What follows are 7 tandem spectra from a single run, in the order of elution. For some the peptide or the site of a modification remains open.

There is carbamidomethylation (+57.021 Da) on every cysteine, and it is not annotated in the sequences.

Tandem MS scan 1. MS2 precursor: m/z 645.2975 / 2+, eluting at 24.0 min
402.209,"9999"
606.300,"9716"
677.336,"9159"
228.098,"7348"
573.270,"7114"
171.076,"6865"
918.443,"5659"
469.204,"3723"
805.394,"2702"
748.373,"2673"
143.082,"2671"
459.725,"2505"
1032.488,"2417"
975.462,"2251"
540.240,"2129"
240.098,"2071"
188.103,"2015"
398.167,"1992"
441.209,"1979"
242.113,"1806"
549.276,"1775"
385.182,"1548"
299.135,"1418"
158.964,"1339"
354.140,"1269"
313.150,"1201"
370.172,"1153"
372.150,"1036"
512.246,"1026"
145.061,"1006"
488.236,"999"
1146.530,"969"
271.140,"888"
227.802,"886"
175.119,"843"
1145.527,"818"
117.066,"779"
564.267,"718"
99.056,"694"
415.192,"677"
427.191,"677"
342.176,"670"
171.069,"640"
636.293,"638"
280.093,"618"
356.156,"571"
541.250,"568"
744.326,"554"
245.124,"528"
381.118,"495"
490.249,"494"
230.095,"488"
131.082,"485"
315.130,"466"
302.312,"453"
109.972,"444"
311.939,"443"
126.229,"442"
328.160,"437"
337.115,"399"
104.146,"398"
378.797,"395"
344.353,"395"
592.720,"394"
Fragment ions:
175.119	y(1)
402.209	y(4)
549.276	y(5)
606.300	y(6)
677.336	y(7)
748.373	y(8)
805.394	y(9)
918.443	y(10)
459.725	y(10) 2+
975.462	y(11)
488.236	y(11) 2+
1032.488	y(12)
1145.527	y(13)
573.270	y(13) 2+
145.061	b(2)
315.130	b(4)
372.150	b(5)
385.182	y(4)-NH3
240.098	b(3)-H2O
354.140	b(5)-H2O
117.066	a(2)
636.293	p-H2O 2+
143.082	internal AA
171.076	internal P(ox)G
228.098	internal P(ox)GG
242.113	internal P(ox)GA
299.135	internal GP(ox)GA
313.150	internal P(ox)GAA
370.172	internal P(ox)GAAG
398.167	internal P(ox)GGP(ox)G
469.204	internal P(ox)GGP(ox)GA
1146.530	y(13) isotope
Potential peptides:
1) GSP(ox)GGP(ox)GAAGFP(ox)GGR (75%)

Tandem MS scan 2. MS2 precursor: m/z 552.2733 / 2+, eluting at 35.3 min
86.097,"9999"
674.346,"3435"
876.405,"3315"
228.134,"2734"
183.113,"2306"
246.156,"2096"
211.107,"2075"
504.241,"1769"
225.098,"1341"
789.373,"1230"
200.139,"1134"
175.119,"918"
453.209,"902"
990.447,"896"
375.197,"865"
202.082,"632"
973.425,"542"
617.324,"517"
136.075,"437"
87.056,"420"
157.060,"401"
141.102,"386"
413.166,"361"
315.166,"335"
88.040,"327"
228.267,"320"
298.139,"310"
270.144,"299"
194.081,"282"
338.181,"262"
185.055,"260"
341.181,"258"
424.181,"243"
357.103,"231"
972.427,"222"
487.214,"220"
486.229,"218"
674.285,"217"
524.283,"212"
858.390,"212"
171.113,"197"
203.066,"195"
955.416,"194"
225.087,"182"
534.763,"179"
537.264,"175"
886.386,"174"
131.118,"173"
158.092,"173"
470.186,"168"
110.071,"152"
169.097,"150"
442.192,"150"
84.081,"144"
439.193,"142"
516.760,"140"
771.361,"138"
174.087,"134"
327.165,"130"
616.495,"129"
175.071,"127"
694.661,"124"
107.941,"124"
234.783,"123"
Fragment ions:
175.119	y(1)
246.156	y(2)
375.197	y(3)
504.241	y(4)
617.324	y(5)
674.346	y(6)
789.373	y(7)
876.405	y(8)
990.447	y(9)
228.134	b(2)
315.166	b(3)
487.214	b(5)
858.390	b(8)
158.092	y(1)-NH3
486.229	y(4)-H2O
771.361	y(7)-H2O
973.425	y(9)-NH3
211.107	b(2)-NH3
298.139	b(3)-NH3
413.166	b(4)-NH3
470.186	b(5)-NH3
200.139	a(2)
171.113	internal GL
174.087	internal NS-CO
175.071	internal SD-CO
185.055	internal SD-H2O
202.082	internal NS
203.066	internal SD
86.097	immonium L/I
87.056	immonium N
88.040	immonium D
Potential peptides:
1) LNSDGLEEAR (90%)

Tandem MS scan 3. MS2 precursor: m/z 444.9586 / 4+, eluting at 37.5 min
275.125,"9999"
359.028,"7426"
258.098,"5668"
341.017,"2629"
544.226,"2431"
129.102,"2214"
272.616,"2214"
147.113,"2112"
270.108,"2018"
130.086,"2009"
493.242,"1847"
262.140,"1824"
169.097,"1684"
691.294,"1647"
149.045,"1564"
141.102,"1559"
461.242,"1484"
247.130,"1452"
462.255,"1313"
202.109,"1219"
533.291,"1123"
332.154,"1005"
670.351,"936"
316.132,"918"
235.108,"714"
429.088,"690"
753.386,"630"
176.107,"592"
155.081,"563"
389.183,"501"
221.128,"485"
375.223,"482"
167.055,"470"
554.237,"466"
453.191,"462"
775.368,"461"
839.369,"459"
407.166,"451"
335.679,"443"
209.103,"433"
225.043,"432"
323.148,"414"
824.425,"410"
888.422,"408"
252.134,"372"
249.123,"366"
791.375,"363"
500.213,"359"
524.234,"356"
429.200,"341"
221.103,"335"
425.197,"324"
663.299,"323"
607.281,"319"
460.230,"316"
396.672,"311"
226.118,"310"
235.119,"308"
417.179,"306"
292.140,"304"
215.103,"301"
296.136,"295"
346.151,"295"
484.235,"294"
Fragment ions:
147.113	y(1)
262.140	y(2)
375.223	y(3)
462.255	y(4)
533.291	y(5)
670.351	y(6)
335.679	y(6) 2+
888.422	y(8)
493.242	y(9) 2+
275.125	b(2)
429.200	b(4)
215.103	b(4) 2+
544.226	b(5)
272.616	b(5) 2+
691.294	b(6)
346.151	b(6) 2+
396.672	b(7) 2+
554.237	b(10) 2+
129.102	y(1)-H2O
130.086	y(1)-NH3
753.386	y(7)-CH4SO
824.425	y(8)-CH4SO
461.242	y(9)-CH4SO 2+
484.235	y(9)-H2O 2+
247.130	a(2)
663.299	a(6)
141.102	internal PA-CO
155.081	internal PG
169.097	internal PA
209.103	internal HA
221.128	internal FT-CO
235.119	internal HP
249.123	internal FT
270.108	internal PGD
292.140	internal HPG
296.136	internal HAS
316.132	internal PAM(ox)
407.166	internal HPGD
417.179	internal PGDF
453.191	internal PAM(ox)H
Potential peptides:
1) HHPGDFTPAM(ox)HASLDK (95%)
2) HHPGDFTP(ox)AMHASLDK (5%)
Too few site-determining ions to place the modification firmly.

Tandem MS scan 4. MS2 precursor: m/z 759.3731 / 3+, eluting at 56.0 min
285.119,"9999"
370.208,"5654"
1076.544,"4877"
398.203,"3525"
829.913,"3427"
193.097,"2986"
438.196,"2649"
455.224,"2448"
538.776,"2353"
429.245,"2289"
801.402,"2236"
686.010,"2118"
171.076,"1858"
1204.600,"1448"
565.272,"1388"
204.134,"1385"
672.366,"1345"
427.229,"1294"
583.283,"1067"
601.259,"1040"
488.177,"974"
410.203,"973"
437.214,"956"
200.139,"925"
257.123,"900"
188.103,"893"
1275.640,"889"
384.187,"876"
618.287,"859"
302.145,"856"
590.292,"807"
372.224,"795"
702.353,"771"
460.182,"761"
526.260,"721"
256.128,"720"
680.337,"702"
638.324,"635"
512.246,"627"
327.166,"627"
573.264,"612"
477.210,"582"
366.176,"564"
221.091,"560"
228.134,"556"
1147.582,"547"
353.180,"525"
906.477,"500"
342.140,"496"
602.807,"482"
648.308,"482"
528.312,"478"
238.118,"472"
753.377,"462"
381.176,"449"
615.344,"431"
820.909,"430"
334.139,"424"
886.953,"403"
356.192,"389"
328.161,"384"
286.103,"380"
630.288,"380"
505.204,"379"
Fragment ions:
204.134	y(2)
372.224	y(4)
429.245	y(5)
528.312	y(6)
615.344	y(7)
672.366	y(8)
906.477	y(10)
1076.544	y(12)
538.776	y(12) 2+
1147.582	y(13)
1204.600	y(14)
602.807	y(14) 2+
1275.640	y(15)
638.324	y(15) 2+
702.353	y(17) 2+
801.402	y(19) 2+
829.913	y(20) 2+
686.010	y(24) 3+
221.091	b(2)
334.139	b(3)
505.204	b(5)
618.287	b(6)
820.909	y(20)-H2O 2+
488.177	b(5)-NH3
601.259	b(6)-NH3
193.097	a(2)
477.210	a(5)
590.292	a(6)
238.118	internal GPT-H2O
256.128	internal GPT
257.123	internal GAAG
285.119	internal P(ox)GN
327.166	internal PTGA
398.203	internal P(ox)GNI
455.224	internal P(ox)GNIG
Potential peptides:
1) GYP(ox)GNIGPTGAAGAP(ox)GPHGSVGPAGK (75%)

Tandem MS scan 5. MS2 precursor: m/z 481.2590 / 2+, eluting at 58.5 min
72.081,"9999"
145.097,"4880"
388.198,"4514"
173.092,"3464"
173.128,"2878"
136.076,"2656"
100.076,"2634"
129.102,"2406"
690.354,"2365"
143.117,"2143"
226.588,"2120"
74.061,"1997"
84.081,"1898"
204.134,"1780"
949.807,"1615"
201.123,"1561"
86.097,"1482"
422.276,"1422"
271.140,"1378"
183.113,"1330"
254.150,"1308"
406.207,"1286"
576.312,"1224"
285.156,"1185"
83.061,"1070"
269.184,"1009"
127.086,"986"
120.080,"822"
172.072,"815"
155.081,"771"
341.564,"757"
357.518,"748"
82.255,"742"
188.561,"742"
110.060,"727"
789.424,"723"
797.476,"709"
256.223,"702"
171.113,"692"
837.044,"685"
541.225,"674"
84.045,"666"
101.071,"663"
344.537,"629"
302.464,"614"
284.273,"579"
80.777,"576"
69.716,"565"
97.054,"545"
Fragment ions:
204.134	y(2)
406.207	y(3)
576.312	y(5)
690.354	y(6)
789.424	y(7)
173.092	b(2)
129.102	y(1)-H2O
388.198	y(3)-H2O
155.081	b(2)-H2O
254.150	b(3)-H2O
145.097	a(2)
271.140	internal VNG
285.156	internal NGL
72.081	immonium V
74.061	immonium T
84.081	immonium K-NH3
86.097	immonium L/I
Potential peptides:
1) ATVNGLW(ox)GK (90%)

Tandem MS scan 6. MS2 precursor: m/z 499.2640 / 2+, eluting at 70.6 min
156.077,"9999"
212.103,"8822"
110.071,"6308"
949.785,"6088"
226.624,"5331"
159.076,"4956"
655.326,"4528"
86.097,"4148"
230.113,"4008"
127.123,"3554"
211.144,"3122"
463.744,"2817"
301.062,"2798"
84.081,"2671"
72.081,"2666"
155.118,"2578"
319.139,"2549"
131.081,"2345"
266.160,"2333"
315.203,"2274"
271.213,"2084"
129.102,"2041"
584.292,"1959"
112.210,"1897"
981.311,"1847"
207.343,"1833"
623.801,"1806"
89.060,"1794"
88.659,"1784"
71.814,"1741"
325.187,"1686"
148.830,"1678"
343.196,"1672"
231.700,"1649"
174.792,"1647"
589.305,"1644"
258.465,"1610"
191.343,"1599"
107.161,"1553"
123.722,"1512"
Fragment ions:
156.077	y(1)
319.139	y(2)
584.292	y(4)
655.326	y(5)
463.744	y(8) 2+
159.076	b(2)
230.113	b(3)
343.196	b(4)
212.103	b(3)-H2O
325.187	b(4)-H2O
131.081	a(2)
315.203	a(4)
266.160	internal HK
84.081	immonium K-NH3
86.097	immonium L/I
110.071	immonium H
Potential peptides:
1) ASALAHKYH (99%)

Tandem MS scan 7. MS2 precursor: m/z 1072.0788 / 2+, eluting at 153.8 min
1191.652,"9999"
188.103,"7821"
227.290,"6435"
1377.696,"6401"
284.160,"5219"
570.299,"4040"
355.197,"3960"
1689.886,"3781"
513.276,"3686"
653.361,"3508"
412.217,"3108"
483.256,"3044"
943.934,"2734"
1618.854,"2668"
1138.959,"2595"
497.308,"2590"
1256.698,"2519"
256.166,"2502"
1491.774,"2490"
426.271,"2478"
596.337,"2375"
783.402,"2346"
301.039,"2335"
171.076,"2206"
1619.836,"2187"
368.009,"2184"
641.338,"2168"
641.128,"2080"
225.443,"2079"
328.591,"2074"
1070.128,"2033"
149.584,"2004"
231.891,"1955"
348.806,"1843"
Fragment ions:
513.276	y(5)
570.299	y(6)
641.338	y(7)
1191.652	y(13)
596.337	y(13) 2+
1377.696	y(15)
1618.854	y(18)
1689.886	y(19)
284.160	b(3)
653.361	b(8)
256.166	a(3)
171.076	internal P(ox)G
355.197	internal P(ox)GIA
412.217	internal P(ox)GIAG
483.256	internal P(ox)GIAGA
Potential peptides:
1) GLP(ox)GIAGALGEP(ox)GPLGIAGPP(ox)GAR (35%)

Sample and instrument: Sample from Rattus norvegicus. The study asks whether inhaled delta-9-tetrahydrocannabinol (THC) changes the protein cargo of extracellular vesicles circulating in rat cerebrospinal fluid. Male and female rats received acute (single 1 h session) or chronic (14 days) aerosolized THC or vehicle; CSF from 3 rats of the same sex and treatment was pooled per sample and EVs were analysed by label-free proteomics. Sample details: strain: Wistar; material: cerebrospinal fluid extracellular vesicles; extract: size-exclusion EV isolation, RIPA lysis, tryptic digest. The peptides come from proteins digested with trypsin. Instrument = Q Exactive HF-X.